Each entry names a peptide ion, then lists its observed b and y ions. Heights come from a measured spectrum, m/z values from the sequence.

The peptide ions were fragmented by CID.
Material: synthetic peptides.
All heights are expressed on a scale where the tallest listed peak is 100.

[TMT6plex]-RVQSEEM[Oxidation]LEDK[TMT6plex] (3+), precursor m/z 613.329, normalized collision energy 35
376.28 100.0 <y1> / 415.24 33.3 <b5++> / 479.76 50.0 <b6++> / 491.30 50.0 <y2> / 553.28 50.0 <b7++> / 620.35 33.3 <y3> /
674.34 50.0 <b9++> / 700.43 66.7 <b4> / 731.86 83.3 <b10++> / 733.43 50.0 <y4>

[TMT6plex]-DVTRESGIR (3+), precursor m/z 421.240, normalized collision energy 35
173.12 1.0 <y3++> / 175.12 33.0 <y1> / 288.20 4.0 <y2> / 345.20 100.0 <b1> / 351.21 27.0 <b4++> / 359.20 6.0 <y6++> /
409.73 12.0 <y7++> / 432.26 36.0 <y4> / 444.27 30.0 <b2> / 459.26 98.0 <y8++> / 487.76 72.0 <b7++> / 544.30 97.0 <b8++> /
545.31 39.0 <b3> / 561.30 33.0 <y5> / 701.41 2.0 <b4>

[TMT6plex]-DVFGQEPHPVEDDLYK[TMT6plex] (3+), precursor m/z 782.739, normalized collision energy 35
376.28 27.3 <y1> / 444.27 18.2 <b2> / 539.34 27.3 <y2> / 570.29 45.5 <b8++> / 591.33 9.1 <b3> / 604.32 36.4 <y8++> /
652.42 36.4 <y3> / 668.35 18.2 <b10++> / 721.38 63.6 <y10++> / 767.45 27.3 <y4> / 847.90 27.3 <b13++> / 849.93 9.1 <y12++> /
878.44 9.1 <y13++> / 882.48 18.2 <y5> / 905.46 100.0 <b6> / 985.97 9.1 <b15++> / 1011.52 18.2 <y6> / 1139.57 18.2 <b8> /
1207.64 72.7 <y8>

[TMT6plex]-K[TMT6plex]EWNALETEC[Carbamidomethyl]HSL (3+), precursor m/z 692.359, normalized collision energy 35
356.19 2.9 <y3> / 358.74 5.8 <b2++> / 438.18 1.4 <y7++> / 451.78 4.3 <b3++> / 494.72 1.4 <y8++> / 508.80 13.0 <b4++> /
516.22 5.8 <y4> / 530.24 4.3 <y9++> / 544.32 13.0 <b5++> / 587.43 2.9 <b1> / 600.86 15.9 <b6++> / 665.38 46.4 <b7++> /
680.30 20.3 <y11++> / 716.47 20.3 <b2> / 746.31 2.9 <y6> / 780.43 89.9 <b9++> / 860.44 100.0 <b10++> / 875.36 2.9 <y7> /
928.97 7.2 <b11++> / 1200.71 1.4 <b6> / 1329.76 1.4 <b7>

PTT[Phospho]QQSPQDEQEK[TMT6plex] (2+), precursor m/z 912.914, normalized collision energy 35
376.28 9.0 <y1> / 380.12 4.0 <b3> / 503.26 2.0 <y6++> / 505.32 7.0 <y2> / 508.18 4.0 <b4> / 551.78 6.0 <y7++> /
595.30 3.0 <y8++> / 633.38 10.0 <y3> / 636.24 11.0 <b5> / 659.33 3.0 <y9++> / 723.27 14.0 <b6> / 762.42 23.0 <y4> /
813.86 34.0 <y11++> / 820.32 2.0 <b7> / 864.39 100.0 <y12++> / 877.45 16.0 <y5> / 948.38 1.0 <b8> / 1005.51 2.0 <y6> /
1063.41 9.0 <b9> / 1102.56 70.0 <y7> / 1189.59 49.0 <y8> / 1317.65 8.0 <y9> / 1320.51 1.0 <b11> / 1445.71 4.0 <y10>